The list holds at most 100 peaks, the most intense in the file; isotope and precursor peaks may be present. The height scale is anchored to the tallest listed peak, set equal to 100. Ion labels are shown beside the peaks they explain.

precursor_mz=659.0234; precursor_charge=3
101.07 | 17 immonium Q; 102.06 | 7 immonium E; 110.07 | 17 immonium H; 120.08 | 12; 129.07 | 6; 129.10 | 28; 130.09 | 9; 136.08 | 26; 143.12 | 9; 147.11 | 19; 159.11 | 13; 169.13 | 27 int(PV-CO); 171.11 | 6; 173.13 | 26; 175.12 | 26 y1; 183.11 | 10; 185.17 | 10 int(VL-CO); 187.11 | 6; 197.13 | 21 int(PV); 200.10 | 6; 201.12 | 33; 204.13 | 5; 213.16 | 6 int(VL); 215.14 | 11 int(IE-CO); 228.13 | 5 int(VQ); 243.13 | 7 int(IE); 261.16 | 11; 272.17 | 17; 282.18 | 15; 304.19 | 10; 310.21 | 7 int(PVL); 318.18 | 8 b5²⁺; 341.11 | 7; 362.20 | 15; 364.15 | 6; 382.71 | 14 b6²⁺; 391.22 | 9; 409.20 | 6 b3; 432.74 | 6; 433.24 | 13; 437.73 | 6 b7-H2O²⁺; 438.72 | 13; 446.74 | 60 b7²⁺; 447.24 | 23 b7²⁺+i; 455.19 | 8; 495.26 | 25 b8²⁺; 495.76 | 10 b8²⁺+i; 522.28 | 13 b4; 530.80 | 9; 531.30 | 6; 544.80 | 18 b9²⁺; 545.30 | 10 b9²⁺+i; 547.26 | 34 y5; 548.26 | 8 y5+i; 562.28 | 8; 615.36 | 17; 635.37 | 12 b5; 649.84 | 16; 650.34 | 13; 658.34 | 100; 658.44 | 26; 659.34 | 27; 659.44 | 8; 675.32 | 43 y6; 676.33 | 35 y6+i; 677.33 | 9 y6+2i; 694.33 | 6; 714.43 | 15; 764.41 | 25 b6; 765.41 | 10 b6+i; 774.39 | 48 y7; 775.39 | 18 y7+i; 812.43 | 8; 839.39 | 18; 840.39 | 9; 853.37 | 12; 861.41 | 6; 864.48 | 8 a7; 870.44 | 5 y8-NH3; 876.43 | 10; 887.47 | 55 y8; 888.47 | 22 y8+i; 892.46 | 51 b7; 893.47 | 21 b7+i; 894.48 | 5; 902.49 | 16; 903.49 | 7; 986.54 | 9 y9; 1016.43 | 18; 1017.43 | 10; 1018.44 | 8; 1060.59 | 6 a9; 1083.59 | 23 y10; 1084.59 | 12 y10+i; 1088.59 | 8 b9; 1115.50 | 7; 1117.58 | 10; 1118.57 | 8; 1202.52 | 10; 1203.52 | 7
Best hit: HRDIIEQPVLVQGNSNR
Estimated confidence: 99%
Modifications: none | Mass error: +4.5 ppm | Matched intensity: 52% | Bonds covered: 11 of 16 | Protein: Protein MON2 homolog (MON2, Q7Z3U7) | Species: Homo sapiens | Observed mass: 1974.048 Da

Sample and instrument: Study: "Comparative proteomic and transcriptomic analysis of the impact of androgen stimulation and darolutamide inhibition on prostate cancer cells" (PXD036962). Sampled organism(s): Homo sapiens. Sample conditions: strain: VCaP; material: prostate cancer cell line. The peptides come from proteins digested with trypsin. Peptides were fragmented with HCD and the spectra were recorded on Q Exactive Plus.